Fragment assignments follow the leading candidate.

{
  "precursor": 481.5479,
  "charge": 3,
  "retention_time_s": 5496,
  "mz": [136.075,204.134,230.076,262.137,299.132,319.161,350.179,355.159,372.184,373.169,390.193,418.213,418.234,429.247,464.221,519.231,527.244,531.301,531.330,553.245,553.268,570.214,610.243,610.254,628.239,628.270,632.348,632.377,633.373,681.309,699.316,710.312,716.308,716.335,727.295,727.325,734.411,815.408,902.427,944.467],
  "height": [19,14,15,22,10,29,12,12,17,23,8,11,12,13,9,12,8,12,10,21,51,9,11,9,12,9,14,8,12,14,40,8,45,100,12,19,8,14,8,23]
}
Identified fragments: y(2)+ 262.137, y(3)+ 390.193, y(4)+ 553.268, y(5)+ 716.335, y(6)+ 815.408, y(7)+ 902.427, b(5)+ 628.239, b(6)+ 727.325, y(3)-H2O+ 372.184, y(3)-NH3+ 373.169, b(5)-H2O+ 610.243, b(6)-H2O++ 355.159, immonium Y 136.075
Sequence: KHDC(+57.02)SVYYQDK - very strong, 99%
Chemical formula: C62H91N17O21S | Monoisotopic mass: 1441.6296 Da | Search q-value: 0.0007 | Protein match: 3',5'-cyclic-nucleotide phosphodiesterase (HP_1042, O25683) | Protein positions: 247-257 | Precursor neutral mass: 1441.622 Da | Residues whose order the peaks leave open: K1-C4, D10-K11

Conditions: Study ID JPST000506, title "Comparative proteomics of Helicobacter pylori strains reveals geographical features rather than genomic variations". enzyme=trypsin.